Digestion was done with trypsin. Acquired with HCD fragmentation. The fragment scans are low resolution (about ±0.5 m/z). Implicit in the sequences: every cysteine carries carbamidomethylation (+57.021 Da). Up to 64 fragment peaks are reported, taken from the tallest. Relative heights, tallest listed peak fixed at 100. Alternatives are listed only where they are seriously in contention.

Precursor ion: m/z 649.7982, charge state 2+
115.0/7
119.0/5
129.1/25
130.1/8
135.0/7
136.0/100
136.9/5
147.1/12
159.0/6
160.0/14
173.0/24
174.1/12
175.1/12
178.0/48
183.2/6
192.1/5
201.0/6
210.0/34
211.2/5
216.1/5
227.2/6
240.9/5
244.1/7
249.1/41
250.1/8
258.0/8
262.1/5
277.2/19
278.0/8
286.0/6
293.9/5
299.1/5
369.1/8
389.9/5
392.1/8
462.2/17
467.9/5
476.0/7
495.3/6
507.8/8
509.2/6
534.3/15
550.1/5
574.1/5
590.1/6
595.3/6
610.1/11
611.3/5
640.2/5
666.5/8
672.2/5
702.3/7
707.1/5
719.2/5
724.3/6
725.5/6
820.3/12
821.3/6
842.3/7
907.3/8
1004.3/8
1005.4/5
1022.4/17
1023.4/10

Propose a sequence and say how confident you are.
YLDSTEQWEK
Assignment confidence: confident

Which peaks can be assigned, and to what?
129.1 → y1-H2O
147.1 → y1
159.0 → imm W
249.1 → a2
277.2 → b2
392.1 → b3
462.2 → y3
590.1 → y4
702.3 → y5-NH3
719.2 → y5
820.3 → y6
821.3 → y6 M+1
907.3 → y7
1004.3 → y8-H2O
1022.4 → y8

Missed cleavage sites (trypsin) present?
No, none.

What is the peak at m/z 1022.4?
The ion y8 gives the peak at m/z 1022.4; it corresponds to the last 8 residues (DSTEQWEK), charge 1+.